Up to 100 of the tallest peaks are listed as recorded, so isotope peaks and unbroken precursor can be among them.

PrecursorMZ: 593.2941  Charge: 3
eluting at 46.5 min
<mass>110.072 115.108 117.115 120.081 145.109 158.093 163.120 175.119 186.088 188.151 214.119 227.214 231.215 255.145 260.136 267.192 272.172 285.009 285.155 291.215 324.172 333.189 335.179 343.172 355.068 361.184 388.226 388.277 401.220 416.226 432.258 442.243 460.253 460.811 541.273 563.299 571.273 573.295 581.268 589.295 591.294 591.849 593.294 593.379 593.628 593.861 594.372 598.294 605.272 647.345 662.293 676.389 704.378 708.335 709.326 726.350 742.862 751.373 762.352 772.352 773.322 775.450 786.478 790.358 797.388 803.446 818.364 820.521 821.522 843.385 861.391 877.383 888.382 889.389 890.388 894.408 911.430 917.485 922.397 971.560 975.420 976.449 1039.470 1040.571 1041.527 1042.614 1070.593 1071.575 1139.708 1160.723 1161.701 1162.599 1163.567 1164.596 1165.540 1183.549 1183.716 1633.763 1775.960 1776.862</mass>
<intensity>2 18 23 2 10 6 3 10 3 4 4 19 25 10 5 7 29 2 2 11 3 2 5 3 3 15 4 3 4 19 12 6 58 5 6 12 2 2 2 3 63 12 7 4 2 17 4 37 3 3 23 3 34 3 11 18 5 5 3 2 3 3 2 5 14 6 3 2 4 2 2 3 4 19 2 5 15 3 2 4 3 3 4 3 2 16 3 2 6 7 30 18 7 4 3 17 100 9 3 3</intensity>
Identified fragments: 591.29 b4 | 460.25 b3 | 598.29 y6-CH4SO | 704.38 b5 | 272.17 y2 | 117.12 reporter | 662.29 y6 | 726.35 y7-CH4SO | 115.11 reporter | 911.43 y9-CH4SO | 361.18 b2 | 797.39 y8-CH4SO | 432.26 a3 | 563.30 a4 | 175.12 y1 | 145.11 whole tag | 255.15 y2-NH3 | 593.29 p³⁺ | 541.27 y5-CH4SO | 803.45 b6 | 158.09 y1-NH3 | 442.24 b3-H2O | 260.14 b1 | 790.36 y7 | 773.32 y7-NH3 | 775.45 a6 | 917.49 b7 | 605.27 y5 | 343.17 b2-H2O | 333.19 a2 | 843.39 y8-H2O | 593.63 p³⁺ 13C | 285.16 int VNA | 861.39 y8
Possible peptides:
1. [+144.1021]-DTVMIVNAQGGM[+15.9949]EPR, 0.99
Modified residues: an iTRAQ 4-plex tag on the N-terminus and oxidation on M12; Chemical formula: C70[13C]3H124N21[15N]O25S2; Calculated mass: 1776.8620 Da; Mass error: -0.9 ppm; Matched intensity: 49%; Order not fixed by the main ion series: G11-E13

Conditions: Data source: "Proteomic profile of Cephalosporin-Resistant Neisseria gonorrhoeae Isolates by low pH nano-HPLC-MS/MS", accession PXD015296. This one is from Neisseria gonorrhoeae. Recorded for this sample: material: cells; medium: GC agar; time: 20 h growth; extract: whole-cell lysate, tryptic peptides; itraq channels: reference strain ATCC 49226 (114) and three cephalosporin-resistant clinical isolates (115, 116, 117). Digestion enzyme: trypsin. Instrument = Q Exactive.